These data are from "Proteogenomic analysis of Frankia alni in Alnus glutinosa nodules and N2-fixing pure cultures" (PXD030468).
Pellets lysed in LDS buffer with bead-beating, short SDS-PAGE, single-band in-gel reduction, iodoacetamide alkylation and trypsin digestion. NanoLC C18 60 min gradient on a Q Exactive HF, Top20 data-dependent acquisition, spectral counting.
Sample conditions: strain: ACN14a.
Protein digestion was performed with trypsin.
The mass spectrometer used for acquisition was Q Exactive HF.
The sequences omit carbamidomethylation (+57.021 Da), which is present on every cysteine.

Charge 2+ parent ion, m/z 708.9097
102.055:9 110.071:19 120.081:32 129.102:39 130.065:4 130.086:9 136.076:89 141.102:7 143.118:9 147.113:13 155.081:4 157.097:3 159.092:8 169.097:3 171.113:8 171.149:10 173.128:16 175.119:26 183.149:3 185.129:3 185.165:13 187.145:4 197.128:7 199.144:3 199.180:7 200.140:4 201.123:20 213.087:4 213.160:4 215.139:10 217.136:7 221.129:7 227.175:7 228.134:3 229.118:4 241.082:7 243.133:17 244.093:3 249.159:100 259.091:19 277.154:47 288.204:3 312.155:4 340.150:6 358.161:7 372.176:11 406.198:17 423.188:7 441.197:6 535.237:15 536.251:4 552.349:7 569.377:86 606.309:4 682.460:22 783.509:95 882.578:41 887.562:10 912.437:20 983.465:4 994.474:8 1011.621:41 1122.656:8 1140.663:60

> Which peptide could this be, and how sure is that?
{"YLEEVTLPALLR": "99%"}

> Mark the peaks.
y1 175.119, y2 288.204, y5 569.377, y6 682.460, y7 783.509, y8 882.578, y9 1011.621, y10 1140.663, b2 277.154, b3 406.198, b4 535.237, y5-NH3 552.349, y10-H2O 1122.656, a2 249.159, int. PA-CO 141.102, int. PA 169.097, int. VT-CO 173.128, int. AL 185.129, int. TL-CO 187.145, int. TL-H2O 197.128, int. LL-CO 199.180, int. VT 201.123, int. TL 215.139, int. LL 227.175, int. EV 229.118, int. EE-H2O 241.082, int. LE 243.133, int. EE 259.091, int. EEV-H2O 340.150, int. EEV 358.161, int. LEE 372.176, imm. E 102.055, imm. Y 136.076

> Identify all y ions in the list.
y1, y2, y5, y6, y7, y8, y9 and y10.